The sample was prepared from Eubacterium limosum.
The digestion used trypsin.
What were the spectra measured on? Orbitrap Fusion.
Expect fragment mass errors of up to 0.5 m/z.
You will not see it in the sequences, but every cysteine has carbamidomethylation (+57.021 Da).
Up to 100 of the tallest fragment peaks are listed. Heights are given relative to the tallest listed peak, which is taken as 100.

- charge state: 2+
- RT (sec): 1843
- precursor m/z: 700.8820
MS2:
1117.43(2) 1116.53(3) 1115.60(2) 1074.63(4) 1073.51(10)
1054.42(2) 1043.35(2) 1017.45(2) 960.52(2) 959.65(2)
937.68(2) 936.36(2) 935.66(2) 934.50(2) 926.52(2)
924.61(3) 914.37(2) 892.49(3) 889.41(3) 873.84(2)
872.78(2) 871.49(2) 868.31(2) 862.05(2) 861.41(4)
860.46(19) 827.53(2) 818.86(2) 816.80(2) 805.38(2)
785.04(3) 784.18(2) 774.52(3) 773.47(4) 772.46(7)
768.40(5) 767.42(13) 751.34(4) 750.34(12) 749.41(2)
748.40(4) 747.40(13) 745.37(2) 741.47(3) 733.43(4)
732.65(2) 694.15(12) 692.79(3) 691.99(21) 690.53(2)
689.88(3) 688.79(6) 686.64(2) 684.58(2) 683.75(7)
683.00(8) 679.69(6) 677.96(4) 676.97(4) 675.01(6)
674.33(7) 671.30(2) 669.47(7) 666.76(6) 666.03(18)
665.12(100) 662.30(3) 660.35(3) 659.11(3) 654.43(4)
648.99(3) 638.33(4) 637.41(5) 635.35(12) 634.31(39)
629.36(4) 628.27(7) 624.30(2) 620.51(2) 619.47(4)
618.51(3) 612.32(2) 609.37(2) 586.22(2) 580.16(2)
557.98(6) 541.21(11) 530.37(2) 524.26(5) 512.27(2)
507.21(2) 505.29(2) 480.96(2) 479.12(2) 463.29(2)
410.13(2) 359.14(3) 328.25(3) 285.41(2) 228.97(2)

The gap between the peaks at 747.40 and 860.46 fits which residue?
Gap 113.06: leucine or isoleucine (L/I), residue mass 113.08.

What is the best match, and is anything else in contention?
* NGGVNVIIPENFK - 99%

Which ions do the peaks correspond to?
y_5 634.31
y_6 747.40
y_7 860.46
y_9 1073.51
b_4 328.25
b_6 541.21
b_7 654.43
b_8 767.42
b_6-NH3 524.26
b_7-NH3 637.41
b_8-NH3 750.34
precursor-H2O²⁺ 691.99
y_5+i 635.35
y_6+i 748.40
b_8-NH3+i 751.34
b_8+i 768.40
y_7+i 861.41
y_9+i 1074.63

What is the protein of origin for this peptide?
Lipoprotein (B2M23_14800, A0AAC9QVY1), residues 95 to 107 (other genes whose proteins hold it: 1).

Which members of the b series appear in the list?
b4, b6, b7 and b8.

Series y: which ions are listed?
y5, y6, y7 and y9.

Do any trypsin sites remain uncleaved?
None present.